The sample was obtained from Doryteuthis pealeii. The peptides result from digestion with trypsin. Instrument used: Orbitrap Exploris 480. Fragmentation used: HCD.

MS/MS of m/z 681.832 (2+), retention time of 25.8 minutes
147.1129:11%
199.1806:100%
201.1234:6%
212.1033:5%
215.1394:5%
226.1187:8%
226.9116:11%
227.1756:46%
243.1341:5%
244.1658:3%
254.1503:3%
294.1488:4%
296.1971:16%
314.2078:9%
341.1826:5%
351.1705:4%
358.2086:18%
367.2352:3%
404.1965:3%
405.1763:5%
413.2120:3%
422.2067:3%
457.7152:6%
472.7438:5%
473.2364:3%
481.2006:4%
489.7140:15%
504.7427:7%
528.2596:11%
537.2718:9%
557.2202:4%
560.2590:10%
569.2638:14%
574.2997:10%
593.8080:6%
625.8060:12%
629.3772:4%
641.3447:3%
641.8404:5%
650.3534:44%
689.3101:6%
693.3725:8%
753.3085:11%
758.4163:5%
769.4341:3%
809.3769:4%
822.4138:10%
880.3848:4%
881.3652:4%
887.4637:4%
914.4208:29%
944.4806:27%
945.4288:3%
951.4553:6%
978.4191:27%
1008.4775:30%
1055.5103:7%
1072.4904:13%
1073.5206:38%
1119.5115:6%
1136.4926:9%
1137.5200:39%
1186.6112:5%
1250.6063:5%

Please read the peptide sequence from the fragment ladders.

The precursor ion (m/z 681.832, charge 2+) has a neutral mass of 1361.649 Da.

Take water plus a proton (19.018) as the start and read the y series from the C-terminus:
y1 147.1129: +128.0951 = K
y2 294.1488: +147.0359 = M(+15.99)
y3 422.2067: +128.0579 = Q
y 753.3085: +331.1018 = a gap (residues unknown)
y 881.3652: +128.0567 = Q
y 978.4191: +97.0539 = P
y 1136.4926: +158.0735 = tentatively A + S, or G + T, order unknown
Subtract the last y ion from the whole peptide (MH+): 226.16 = possibly L/I + L/I

Starting from a proton (1.007), the b series reads from the N-terminus:
b2 227.1756: +226.1683 = possibly L/I + L/I
b3 314.2078: +87.0322 = S

From b 314.2078, y 978.4191 and the neutral mass: 71.04 = A

Result: [226.1683]SAPQ[331.1018]QM(+15.99)K, incomplete where a mass is shown.

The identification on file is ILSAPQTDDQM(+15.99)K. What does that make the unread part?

226.1683: IL, 226.168 by calculation
331.1018: TDD, 331.102 by calculation
Its calculated mass is 1361.650 Da, and the precursor gives 1361.649.

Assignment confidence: 99%
Assignments:
- y1, 147.1129
- y2, 294.1488
- y3, 422.2067
- y6, 753.3085
- y7, 881.3652
- y8, 978.4191
- y8^2, 489.7140
- y10, 1136.4926
- b2, 227.1756
- b3, 314.2078
- y3-CH4SO, 358.2086
- y3-H2O, 404.1965
- y3-NH3, 405.1763
- y4-CH4SO, 473.2364
- y6-CH4SO, 689.3101
- y8-CH4SO, 914.4208
- y8-CH4SO^2, 457.7152
- y8-NH3^2, 481.2006
- y10-CH4SO, 1072.4904
- b3-H2O, 296.1971
- b4-H2O, 367.2352
- a2, 199.1806
- int PQTDD, 557.2202